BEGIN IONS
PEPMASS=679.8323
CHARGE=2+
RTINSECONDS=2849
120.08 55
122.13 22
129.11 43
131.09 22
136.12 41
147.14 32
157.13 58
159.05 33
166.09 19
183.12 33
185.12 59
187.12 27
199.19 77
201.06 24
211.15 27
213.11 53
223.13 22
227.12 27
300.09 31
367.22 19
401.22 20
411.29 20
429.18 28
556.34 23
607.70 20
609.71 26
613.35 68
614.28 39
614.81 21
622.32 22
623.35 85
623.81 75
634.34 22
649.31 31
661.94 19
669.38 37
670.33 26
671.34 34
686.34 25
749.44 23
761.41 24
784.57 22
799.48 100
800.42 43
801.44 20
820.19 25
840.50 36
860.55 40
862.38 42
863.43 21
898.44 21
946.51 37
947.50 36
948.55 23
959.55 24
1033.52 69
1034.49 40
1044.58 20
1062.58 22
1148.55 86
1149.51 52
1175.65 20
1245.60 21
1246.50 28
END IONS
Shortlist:
#1 LPDSFWGYFAR, probability 0.99
Formula: C67H87N15O16
Mass error: +3.3 ppm
Bond coverage: 7 of 10
Species: Nitrosopumilus maritimus
Measured neutral mass: 1357.650 Da
Residues the ladder does not order: Y8-R11
Fragment matches: 556.34 (y4), 613.35 (y5), 799.48 (y6), 946.51 (y7), 1033.52 (y8), 1148.55 (y9), 1245.60 (y10), 623.35 (y10^2), 211.15 (b2), 157.13 (y1-18), 183.12 (a2), 120.08 (immonium F), 136.12 (immonium Y), 159.05 (immonium W), 800.42 (y6 13C), 1034.49 (y8 13C), 1149.51 (y9 13C)

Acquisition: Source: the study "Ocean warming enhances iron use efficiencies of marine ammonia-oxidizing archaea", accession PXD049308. The sample was sourced from Nitrosopumilus maritimus SCM1. Sample conditions: strain: SCM1; material: whole cells; medium: trace metal clean medium with 1 mM ammonia. Digestion was done with trypsin. The data come from Orbitrap Fusion. Expect fragment mass errors of up to 0.5 m/z.